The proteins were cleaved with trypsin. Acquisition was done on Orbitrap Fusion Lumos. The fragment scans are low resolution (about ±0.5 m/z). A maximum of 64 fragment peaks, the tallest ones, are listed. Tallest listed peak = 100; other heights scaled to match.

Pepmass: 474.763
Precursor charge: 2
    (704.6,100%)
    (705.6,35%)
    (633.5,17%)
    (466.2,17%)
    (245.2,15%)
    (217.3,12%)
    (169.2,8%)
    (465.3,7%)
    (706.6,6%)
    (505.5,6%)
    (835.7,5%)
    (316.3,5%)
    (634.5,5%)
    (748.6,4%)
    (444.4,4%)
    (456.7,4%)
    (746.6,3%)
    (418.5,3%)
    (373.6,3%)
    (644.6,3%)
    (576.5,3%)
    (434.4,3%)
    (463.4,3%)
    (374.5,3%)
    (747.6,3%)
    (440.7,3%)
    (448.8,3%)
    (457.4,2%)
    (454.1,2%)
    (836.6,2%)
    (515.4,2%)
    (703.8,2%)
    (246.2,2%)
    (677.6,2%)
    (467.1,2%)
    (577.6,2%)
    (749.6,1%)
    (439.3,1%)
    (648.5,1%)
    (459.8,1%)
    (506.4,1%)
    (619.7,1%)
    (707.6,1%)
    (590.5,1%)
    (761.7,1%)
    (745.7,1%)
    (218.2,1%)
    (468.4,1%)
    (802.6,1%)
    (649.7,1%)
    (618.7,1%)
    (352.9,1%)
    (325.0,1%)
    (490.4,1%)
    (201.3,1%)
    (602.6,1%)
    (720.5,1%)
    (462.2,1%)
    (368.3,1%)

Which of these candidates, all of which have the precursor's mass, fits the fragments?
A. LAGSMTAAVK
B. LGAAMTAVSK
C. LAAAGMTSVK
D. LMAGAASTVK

Candidate D, LMAGAASTVK.

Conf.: very strong, 99%
Explained peaks: 704.6 is y8+, 705.6 is y8+ isotope, 633.5 is y7+, 466.2 is prec-H2O++, 245.2 is b2+, 217.3 is a2+, 505.5 is y5+, 835.7 is y9+, 316.3 is b3+, 634.5 is y7+ isotope, 444.4 is b5+, 418.5 is y9++, 576.5 is y6+, 434.4 is y4+, 836.6 is y9+ isotope, 506.4 is y5+ isotope